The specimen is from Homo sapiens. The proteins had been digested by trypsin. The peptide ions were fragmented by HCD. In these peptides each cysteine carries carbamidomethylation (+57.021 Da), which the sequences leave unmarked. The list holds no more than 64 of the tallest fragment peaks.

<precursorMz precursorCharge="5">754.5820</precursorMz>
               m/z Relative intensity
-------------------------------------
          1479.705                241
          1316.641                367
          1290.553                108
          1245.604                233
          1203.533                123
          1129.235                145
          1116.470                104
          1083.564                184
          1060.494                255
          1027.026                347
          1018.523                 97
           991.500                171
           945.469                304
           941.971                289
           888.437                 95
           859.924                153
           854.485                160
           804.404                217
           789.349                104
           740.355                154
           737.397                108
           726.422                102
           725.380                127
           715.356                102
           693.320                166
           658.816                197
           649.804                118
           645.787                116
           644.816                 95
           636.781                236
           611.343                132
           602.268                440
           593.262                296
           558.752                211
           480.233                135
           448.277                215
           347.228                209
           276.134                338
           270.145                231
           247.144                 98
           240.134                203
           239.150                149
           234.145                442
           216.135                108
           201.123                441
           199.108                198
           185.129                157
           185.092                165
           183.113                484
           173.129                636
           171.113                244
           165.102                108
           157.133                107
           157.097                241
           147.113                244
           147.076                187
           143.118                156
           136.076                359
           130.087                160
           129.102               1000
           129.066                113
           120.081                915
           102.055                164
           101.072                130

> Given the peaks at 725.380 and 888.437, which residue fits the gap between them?
It works out to 163.057, which fits tyrosine (Y) (residue mass 163.063).

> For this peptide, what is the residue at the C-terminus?
Lysine, i.e. K.

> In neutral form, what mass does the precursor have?
3767.874 Da [(m/z − 1.00728) × 5].

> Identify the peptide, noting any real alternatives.
* ISSPTETERCIESLIAVFQKYAGKDGYNYTLSK	98%

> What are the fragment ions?
y1-H2O (129.102), imm. F (120.081), a2 (173.129), b2-H2O (183.113), y2 (234.145), b2 (201.123), y12 (1316.641), imm. Y (136.076), y18++ (1027.026), int(FQ) (276.134), y8 (945.469), y16++ (941.971), y9 (1060.494), y1 (147.113), int(AV) (171.113), int(SP-CO) (157.097), y13 (1479.705), y11 (1245.604), b3-H2O (270.145), y14++ (804.404), y4 (448.277), y3 (347.228), int(PT) (199.108), y12++ (658.816), y19++ (1083.564), y17++ (991.500), b12-H2O++ (693.320), int(SP) (185.092), imm. E (102.055), y1-NH3 (130.087), int(IA) (185.129), int(AV-CO) (143.118), y13++ (740.355), y15-NH3++ (859.924), y5 (611.343), imm. Q (101.072), y6 (725.380), int(AG) (129.066), y2-H2O (216.135), int(IA-CO) (157.133), int(VF) (247.144), y26+++ (1018.523), y7 (888.437)

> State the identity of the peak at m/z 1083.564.
m/z 1083.564 is assigned as y19++, that is, the last 19 residues (IAVFQKYAGKDGYNYTLSK), charge 2+.

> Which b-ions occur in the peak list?
b2.

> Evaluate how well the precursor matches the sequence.
By calculation the m/z is 754.5816, which means an error of +0.5 ppm.

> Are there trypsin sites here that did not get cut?
Missed cleavages: 3; C-terminal to R9, K20 and K24.